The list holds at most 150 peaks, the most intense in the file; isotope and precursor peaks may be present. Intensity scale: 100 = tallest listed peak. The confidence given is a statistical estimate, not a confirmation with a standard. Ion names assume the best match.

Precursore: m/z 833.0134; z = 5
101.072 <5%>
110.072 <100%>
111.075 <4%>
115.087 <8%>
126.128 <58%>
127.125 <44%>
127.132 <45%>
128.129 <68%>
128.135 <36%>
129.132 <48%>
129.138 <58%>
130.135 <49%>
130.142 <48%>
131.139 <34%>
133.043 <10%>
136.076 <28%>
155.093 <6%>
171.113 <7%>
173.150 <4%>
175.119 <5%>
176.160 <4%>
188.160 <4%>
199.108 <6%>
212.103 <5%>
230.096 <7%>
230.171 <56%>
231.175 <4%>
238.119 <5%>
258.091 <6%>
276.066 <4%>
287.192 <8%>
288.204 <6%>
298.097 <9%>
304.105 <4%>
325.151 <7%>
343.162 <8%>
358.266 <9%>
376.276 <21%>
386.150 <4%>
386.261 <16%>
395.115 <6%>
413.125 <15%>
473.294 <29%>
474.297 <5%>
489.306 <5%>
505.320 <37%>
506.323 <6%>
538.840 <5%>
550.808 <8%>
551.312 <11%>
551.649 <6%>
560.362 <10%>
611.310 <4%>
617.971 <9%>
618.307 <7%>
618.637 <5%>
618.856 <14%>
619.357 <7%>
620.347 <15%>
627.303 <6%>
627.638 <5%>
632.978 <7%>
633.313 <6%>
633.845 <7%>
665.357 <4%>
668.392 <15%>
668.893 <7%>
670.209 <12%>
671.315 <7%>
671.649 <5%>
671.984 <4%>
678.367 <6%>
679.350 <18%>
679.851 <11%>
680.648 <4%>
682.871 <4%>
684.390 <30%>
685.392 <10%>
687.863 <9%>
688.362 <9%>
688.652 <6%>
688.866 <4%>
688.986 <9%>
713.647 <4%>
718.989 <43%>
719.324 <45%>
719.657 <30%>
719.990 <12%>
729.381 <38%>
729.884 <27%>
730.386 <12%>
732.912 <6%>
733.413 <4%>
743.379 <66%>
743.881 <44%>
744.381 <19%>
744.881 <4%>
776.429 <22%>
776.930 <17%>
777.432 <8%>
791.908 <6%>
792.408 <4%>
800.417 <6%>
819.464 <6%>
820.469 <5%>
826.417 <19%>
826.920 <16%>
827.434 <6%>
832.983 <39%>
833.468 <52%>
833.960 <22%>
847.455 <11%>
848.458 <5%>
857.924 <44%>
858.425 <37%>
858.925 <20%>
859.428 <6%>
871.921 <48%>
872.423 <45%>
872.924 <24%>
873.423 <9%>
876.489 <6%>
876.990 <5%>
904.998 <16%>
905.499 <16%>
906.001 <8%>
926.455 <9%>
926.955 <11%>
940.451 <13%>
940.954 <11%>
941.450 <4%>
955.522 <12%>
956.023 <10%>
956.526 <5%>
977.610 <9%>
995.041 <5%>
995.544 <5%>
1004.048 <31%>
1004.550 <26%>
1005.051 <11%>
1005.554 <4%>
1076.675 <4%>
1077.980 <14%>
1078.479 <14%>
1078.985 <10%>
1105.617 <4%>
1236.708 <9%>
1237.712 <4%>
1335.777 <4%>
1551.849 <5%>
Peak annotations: 376.276 -> y(1) +K(tmt) | 505.320 -> y(2) +E | 620.347 -> y(3) +D | 977.610 -> y(4) +K(tmt) | 489.306 -> y(4)^2 | 1076.675 -> y(5) +V | 538.840 -> y(5)^2 | 1236.708 -> y(6) +C(cam) | 618.856 -> y(6)^2 | 1335.777 -> y(7) +V | 668.392 -> y(7)^2 | 732.912 -> y(8)^2 +E | 1551.849 -> y(9) +S | 776.429 -> y(9)^2 | 876.489 -> y(11)^2 +SL | 904.998 -> y(12)^2 +G | 955.522 -> y(13)^2 +T | 1004.048 -> y(14)^2 +P | 287.192 -> b(1) +(tmt)-G | 386.261 -> b(2) +V | 473.294 -> b(3) +S | 684.390 -> b(5) +PN | 847.455 -> b(6) +Y | 550.808 -> b(8)^2 +PR | 679.350 -> b(10)^2 +PC(cam) | 743.379 -> b(11)^2 +Q | 791.908 -> b(12)^2 +P | 871.921 -> b(13)^2 +C(cam) | 940.451 -> b(14)^2 +H | 627.303 -> b(14)^3 | 680.648 -> b(15)^3 +C(cam) | 1077.980 -> b(16)^2 +D | 718.989 -> b(16)^3 | 995.041 -> y(14)-H2O^2 | 358.266 -> a(2) | 819.464 -> a(6) | 171.113 -> int PT-CO | 199.108 -> int PT | 212.103 -> int PN | 230.096 -> int PC(cam)-CO | 258.091 -> int PC(cam) | 276.066 -> int C(cam)D | 298.097 -> int C(cam)H | 343.162 -> int PTGS | 386.150 -> int PC(cam)Q | 413.125 -> int HC(cam)D | 670.209 -> int PC(cam)HC(cam)D | 101.072 -> Q immonium | 110.072 -> H immonium | 133.043 -> C(cam) immonium | 136.076 -> Y immonium | 230.171 -> cleaved tag | 126.128 -> tag reporter | 127.125 -> tag reporter | 127.132 -> tag reporter | 128.129 -> tag reporter | 128.135 -> tag reporter | 129.132 -> tag reporter | 129.138 -> tag reporter | 130.135 -> tag reporter | 130.142 -> tag reporter | 131.139 -> tag reporter | 111.075 -> H immonium isotope | 231.175 -> cleaved tag isotope | 474.297 -> b(3) isotope | 506.323 -> y(2) isotope | 619.357 -> y(6)^2 isotope | 627.638 -> b(14)^3 isotope | 668.893 -> y(7)^2 isotope | 679.851 -> b(10)^2 isotope | 685.392 -> b(5) isotope | 719.324 -> b(16)^3 isotope | 719.657 -> b(16)^3 2nd isotope | 719.990 -> b(16)^3 3rd isotope | 733.413 -> y(8)^2 isotope | 743.881 -> b(11)^2 isotope | 744.381 -> b(11)^2 2nd isotope | 744.881 -> b(11)^2 3rd isotope | 776.930 -> y(9)^2 isotope | 777.432 -> y(9)^2 2nd isotope | 792.408 -> b(12)^2 isotope | 820.469 -> a(6) isotope | 848.458 -> b(6) isotope | 872.423 -> b(13)^2 isotope | 872.924 -> b(13)^2 2nd isotope | 873.423 -> b(13)^2 3rd isotope | 876.990 -> y(11)^2 isotope | 905.499 -> y(12)^2 isotope | 906.001 -> y(12)^2 2nd isotope | 940.954 -> b(14)^2 isotope | 941.450 -> b(14)^2 2nd isotope | 956.023 -> y(13)^2 isotope | 956.526 -> y(13)^2 2nd isotope | 995.544 -> y(14)-H2O^2 isotope | 1004.550 -> y(14)^2 isotope | 1005.051 -> y(14)^2 2nd isotope | 1005.554 -> y(14)^2 3rd isotope | 1078.479 -> b(16)^2 isotope | 1078.985 -> b(16)^2 2nd isotope | 1237.712 -> y(6) isotope
Shortlist:
- (tmt)-GVSPNYPRPC(cam)QPC(cam)HC(cam)DPTGSLSEVC(cam)VK(tmt)DEK(tmt) [99%]
Mods: a TMT 6/10/11-plex tag on the N-terminus, carbamidomethylation on C10, carbamidomethylation on C13, carbamidomethylation on C15, carbamidomethylation on C25, a TMT 6/10/11-plex tag on K27 and a TMT 6/10/11-plex tag on K30; Formula: C167[13C]12H285N46[15N]3O56S4; Calculated monoisotopic mass: 4160.0156 Da; Intensity explained: 76%; Bond coverage: 25 of 29; Protein: Laminin subunit alpha-2 (Lama2, Q60675); Location: 398-427

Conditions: Derived from Mus musculus. Sample details: material: skeletal muscle. Digestion of the proteins employed trypsin. These spectra were measured on Q Exactive HF.